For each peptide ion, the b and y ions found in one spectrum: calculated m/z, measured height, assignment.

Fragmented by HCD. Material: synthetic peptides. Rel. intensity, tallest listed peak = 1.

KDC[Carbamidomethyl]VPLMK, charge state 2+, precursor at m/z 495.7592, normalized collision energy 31
(147.1128 0.933) y1
(244.1292 0.108) b2
(278.1533 0.487) y2
(300.6441 0.109) b5++
(391.2374 0.051) y3
(404.1598 0.044) b3
(488.2901 1.000) y4
(503.2282 0.368) b4
(587.3585 0.151) y5
(600.2810 0.047) b5
(713.3651 0.436) b6
(747.3892 0.253) y6
(844.4056 0.154) b7
(862.4161 0.596) y7

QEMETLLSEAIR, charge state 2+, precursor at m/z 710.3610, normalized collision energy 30
(175.1190 0.157) y1
(258.1085 0.304) b2
(288.2030 0.044) y2
(359.2401 0.152) y3
(389.1489 0.096) b3
(488.2827 0.141) y4
(518.1915 0.038) b4
(575.3148 0.804) y5
(688.3988 1.000) y6
(732.3232 0.019) b6
(801.4828 0.622) y7
(902.5306 0.830) y8
(1031.5731 0.550) y9
(1162.6136 0.840) y10
(1291.6562 0.102) y11

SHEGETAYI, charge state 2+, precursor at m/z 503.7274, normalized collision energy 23
(132.1019 0.449) y1
(225.0982 0.020) b2
(295.1652 0.426) y2
(354.1408 0.013) b3
(356.6485 0.070) b7++
(366.2024 0.008) y3
(438.1801 0.113) b8++
(467.2500 0.005) y4
(540.2049 0.042) b5
(641.2526 0.070) b6
(712.2897 1.000) b7
(875.3530 0.783) b8

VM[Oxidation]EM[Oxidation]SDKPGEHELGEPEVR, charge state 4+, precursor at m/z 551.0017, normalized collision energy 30
(175.1190 0.108) y1
(247.1111 0.188) b2
(250.6450 0.365) y4++
(274.1874 0.448) y2
(376.1537 0.074) b3
(403.2299 0.064) y3
(425.1778 0.177) b11+++
(450.2213 0.080) y12+++
(468.1920 0.336) b12+++
(492.9196 0.064) y13+++
(500.2827 1.000) y4
(505.8867 0.124) b13+++
(523.1891 0.029) b4
(533.2698 0.141) y9++
(567.9080 0.106) b15+++
(568.7336 0.054) b10++
(609.2844 0.088) y16+++
(626.3018 0.073) y11++
(629.3253 0.110) y5
(637.2630 0.119) b11++
(652.2985 0.393) y17+++
(674.8282 0.577) y12++
(686.3468 0.778) y6
(701.3104 0.797) y18+++
(701.7843 0.139) b12++
(725.2480 0.074) b6
(738.8757 0.099) y13++
(796.3892 0.056) y14++
(799.4308 0.381) y7
(839.9052 0.106) y15++
(851.3584 0.085) b15++
(913.4229 0.062) y16++
(928.4734 0.161) y8

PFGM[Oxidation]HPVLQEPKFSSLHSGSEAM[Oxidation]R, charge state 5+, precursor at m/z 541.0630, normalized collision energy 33
(175.1190 0.453) y1
(245.1284 0.264) b2
(293.6258 0.157) b5++
(302.1499 0.297) b3
(391.6863 0.420) b7++
(393.1915 0.275) y3
(445.6929 0.403) y8++
(448.2284 0.276) b8++
(449.1853 0.319) b4
(502.2349 0.067) y9++
(512.2577 0.319) b9++
(517.2524 0.219) y14+++
(522.2341 0.520) y4
(576.7789 0.211) b10++
(586.2442 0.553) b5
(589.2670 0.136) y11++
(609.2661 0.241) y5
(640.6475 0.076) y17+++
(662.8011 0.452) y12++
(666.2875 0.577) y6
(673.6703 0.127) y18+++
(706.0212 0.139) y19+++
(726.8486 0.195) y13++
(727.3580 0.143) b20+++
(753.3196 1.000) y7
(775.3750 0.388) y14++
(782.3654 0.137) b7
(890.3785 0.173) y8
(1090.4946 0.078) y10

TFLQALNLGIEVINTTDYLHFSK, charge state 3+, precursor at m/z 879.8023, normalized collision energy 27
(147.1128 0.028) y1
(234.1448 0.078) y2
(249.1234 1.000) b2
(362.2074 0.244) b3
(381.2133 0.162) y3
(490.2660 0.122) b4
(518.2722 0.225) y4
(556.2745 0.031) y9++
(561.3031 0.138) b5
(613.2960 0.047) y10++
(631.3562 0.066) y5
(669.8381 0.072) y11++
(674.3872 0.069) b6
(719.3723 0.033) y12++
(783.8936 0.056) y13++
(788.4301 0.038) b7
(794.4196 0.124) y6
(840.4356 0.054) y14++
(868.9464 0.301) y15++
(901.5142 0.075) b8
(909.4465 0.092) y7
(925.4883 0.158) y16++
(958.5356 0.056) b9
(982.5098 0.318) y17++
(1010.4942 0.169) y8
(1039.0519 0.363) y18++
(1071.6198 0.032) b10
(1074.5704 0.452) y19++
(1111.5419 0.187) y9
(1138.5997 0.326) y20++
(1195.1417 0.209) y21++
(1200.6624 0.050) b11
(1225.5848 0.464) y10
(1299.7307 0.018) b12
(1338.6688 0.308) y11
(1437.7373 0.143) y12
(1566.7799 0.198) y13
(1679.8639 0.027) y14
(1736.8854 0.103) y15
(1849.9695 0.018) y16

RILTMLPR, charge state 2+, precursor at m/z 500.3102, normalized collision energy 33
(175.1190 0.832) y1
(270.1924 0.043) b2
(272.1717 0.277) y2
(383.2765 0.048) b3
(385.2558 0.061) y3
(484.3242 0.130) b4
(516.2963 0.143) y4
(615.3647 0.603) b5
(617.3439 0.263) y5
(728.4487 1.000) b6
(730.4280 0.567) y6
(825.5015 0.181) b7
(843.5121 0.792) y7

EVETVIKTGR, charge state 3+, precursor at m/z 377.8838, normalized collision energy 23
(175.1190 0.051) y1
(229.1183 0.033) b2
(231.1452 0.038) y4++
(287.6872 0.123) y5++
(333.1881 0.085) y3
(337.2214 0.149) y6++
(387.7452 0.576) y7++
(452.2665 1.000) y8++
(461.2831 0.086) y4
(501.8008 0.054) y9++
(574.3671 0.059) y5

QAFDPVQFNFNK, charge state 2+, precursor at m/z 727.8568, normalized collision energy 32
(147.1128 0.224) y1
(200.1030 0.373) b2
(261.1557 0.231) y2
(347.1714 0.204) b3
(408.2242 0.168) y3
(462.1983 0.064) b4
(497.2613 0.212) y8++
(522.2671 0.266) y4
(554.7747 0.037) y9++
(658.3195 0.036) b6
(669.3355 0.381) y5
(797.3940 0.359) y6
(896.4625 0.130) y7
(993.5153 1.000) y8
(1108.5422 0.191) y9
(1255.6106 0.189) y10
(1326.6477 0.047) y11

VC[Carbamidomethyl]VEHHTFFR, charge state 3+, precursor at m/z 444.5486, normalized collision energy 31
(175.1190 0.456) y1
(260.1064 0.345) b2
(322.1874 0.114) y2
(354.1848 0.231) y5++
(422.7143 0.582) y6++
(469.2558 0.219) y3
(487.2356 0.179) y7++
(488.2173 0.034) b4
(536.7698 0.423) y8++
(570.3035 0.672) y4
(616.7851 0.954) y9++
(707.3624 1.000) y5
(844.4213 0.342) y6
(973.4639 0.251) y7

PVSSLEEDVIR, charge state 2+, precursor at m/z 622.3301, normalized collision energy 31
(175.1190 0.088) y1
(197.1284 0.422) b2
(284.1605 0.148) b3
(288.2030 0.036) y2
(371.1925 0.060) b4
(387.2714 0.084) y3
(484.2766 0.027) b5
(502.2984 0.045) y4
(573.8037 0.010) y10++
(613.3192 0.132) b6
(631.3409 0.100) y5
(742.3618 0.022) b7
(760.3835 0.226) y6
(857.3887 0.020) b8
(873.4677 0.120) y7
(960.4996 0.169) y8
(1047.5317 1.000) y9
(1146.6001 0.167) y10

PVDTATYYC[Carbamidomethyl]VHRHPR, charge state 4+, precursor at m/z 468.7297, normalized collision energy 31
(175.1190 0.071) y1
(197.1284 0.072) b2
(272.1717 0.075) y2
(283.1695 0.013) y4++
(312.1554 0.164) b3
(351.6990 0.039) y5++
(375.5225 0.078) y8+++
(401.2332 0.131) y6++
(409.2306 0.041) y3
(413.2031 0.180) b4
(429.8770 0.037) y9+++
(463.5595 0.057) y10+++
(481.2485 0.511) y7++
(484.2402 0.138) b5
(562.7802 1.000) y8++
(644.3118 0.583) y9++
(694.8356 0.260) y10++
(730.3542 0.064) y11++
(748.3512 0.020) b7
(780.8781 0.031) y12++
(838.3915 0.044) y13++